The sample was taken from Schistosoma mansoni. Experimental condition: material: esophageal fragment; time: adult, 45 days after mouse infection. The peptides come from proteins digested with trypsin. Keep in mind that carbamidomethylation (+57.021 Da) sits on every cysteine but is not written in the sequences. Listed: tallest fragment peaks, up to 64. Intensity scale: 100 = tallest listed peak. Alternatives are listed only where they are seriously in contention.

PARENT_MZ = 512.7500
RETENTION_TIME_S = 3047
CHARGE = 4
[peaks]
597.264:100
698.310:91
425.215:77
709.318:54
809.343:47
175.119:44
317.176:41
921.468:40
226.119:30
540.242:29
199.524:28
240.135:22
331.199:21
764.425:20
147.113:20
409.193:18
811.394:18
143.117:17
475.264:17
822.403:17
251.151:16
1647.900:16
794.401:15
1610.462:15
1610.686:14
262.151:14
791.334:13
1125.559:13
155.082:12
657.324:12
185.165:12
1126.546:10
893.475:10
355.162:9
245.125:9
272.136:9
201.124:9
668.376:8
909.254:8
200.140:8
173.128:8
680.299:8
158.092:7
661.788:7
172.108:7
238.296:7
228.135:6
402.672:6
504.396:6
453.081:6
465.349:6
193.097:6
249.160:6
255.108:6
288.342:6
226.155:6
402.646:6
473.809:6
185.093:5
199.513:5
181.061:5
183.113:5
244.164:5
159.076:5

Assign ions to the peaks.
y5 (597.264); y6 (698.310); y3 (425.215); b5 (709.318); y7-NH3 (809.343); y1 (175.119); b7 (921.468); int(PQ) (226.119); y4 (540.242); b3 (409.193); y14-H2O 2+ (811.394); b6 (822.403); y2 (262.151); b9 (1125.559); int(GP) (155.082); a7 (893.475); b5 2+ (355.162); y2-NH3 (245.125); b2 (272.136); int(NI-CO) (200.140); y6-H2O (680.299); y1-NH3 (158.092); int(NI) (228.135); b2-NH3 (255.108); int(TG) (159.076)

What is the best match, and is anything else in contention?
DRHWNIVFGPQTGDYSR
Conf.: high, 99%
Next best: n/a

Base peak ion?
Identity of m/z 597.264: y5 - the last 5 residues (GDYSR), charge 1+.

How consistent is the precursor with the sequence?
Compared with the calculated m/z (512.7488), the error amounts to +2.4 ppm.